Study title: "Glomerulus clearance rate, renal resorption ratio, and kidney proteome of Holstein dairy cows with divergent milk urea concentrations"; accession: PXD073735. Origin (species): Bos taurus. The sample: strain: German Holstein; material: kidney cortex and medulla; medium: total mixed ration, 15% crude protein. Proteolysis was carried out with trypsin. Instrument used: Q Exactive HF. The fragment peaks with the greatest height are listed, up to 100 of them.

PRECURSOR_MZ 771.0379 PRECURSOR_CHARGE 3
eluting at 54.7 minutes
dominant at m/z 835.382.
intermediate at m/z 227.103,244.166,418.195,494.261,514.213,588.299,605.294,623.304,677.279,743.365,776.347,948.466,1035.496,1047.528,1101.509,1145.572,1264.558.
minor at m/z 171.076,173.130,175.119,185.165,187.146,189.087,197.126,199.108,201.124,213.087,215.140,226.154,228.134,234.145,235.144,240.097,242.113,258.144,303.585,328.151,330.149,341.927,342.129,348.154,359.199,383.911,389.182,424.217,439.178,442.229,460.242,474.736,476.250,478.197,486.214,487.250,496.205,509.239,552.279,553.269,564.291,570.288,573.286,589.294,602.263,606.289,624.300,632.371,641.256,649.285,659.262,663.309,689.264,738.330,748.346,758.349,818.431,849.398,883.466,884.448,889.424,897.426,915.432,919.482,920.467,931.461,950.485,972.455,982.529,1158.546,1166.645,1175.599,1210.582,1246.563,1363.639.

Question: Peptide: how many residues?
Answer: 21 residues.

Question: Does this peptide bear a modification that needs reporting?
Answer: None.

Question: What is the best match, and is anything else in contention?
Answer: {"TSASLQPETGEYVLPDEPYSK": 0.99}

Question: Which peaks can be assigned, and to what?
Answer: 171.076 is b2-H2O | 173.130 is internal-SL-CO | 189.087 is b2 | 199.108 is y3++ | 201.124 is internal-SL | 213.087 is internal-PD | 227.103 is internal-PE | 234.145 is y2 | 242.113 is b3-H2O | 328.151 is internal-PET | 342.129 is internal-PDE | 348.154 is internal-PYS | 418.195 is y7++ | 442.229 is b5-H2O | 460.242 is b5 | 474.736 is y8++ | 476.250 is y4-H2O | 494.261 is y4 | 514.213 is internal-PETGE | 570.288 is b6-H2O | 588.299 is b6 | 605.294 is y5-H2O | 623.304 is y5 | 677.279 is internal-PETGEY | 738.330 is y6 | 835.382 is y7 | 897.426 is b9-H2O | 915.432 is b9 | 948.466 is y8 | 972.455 is b10 | 1047.528 is y9 | 1101.509 is b11 | 1246.563 is b12-H2O | 1264.558 is b12 | 1363.639 is b13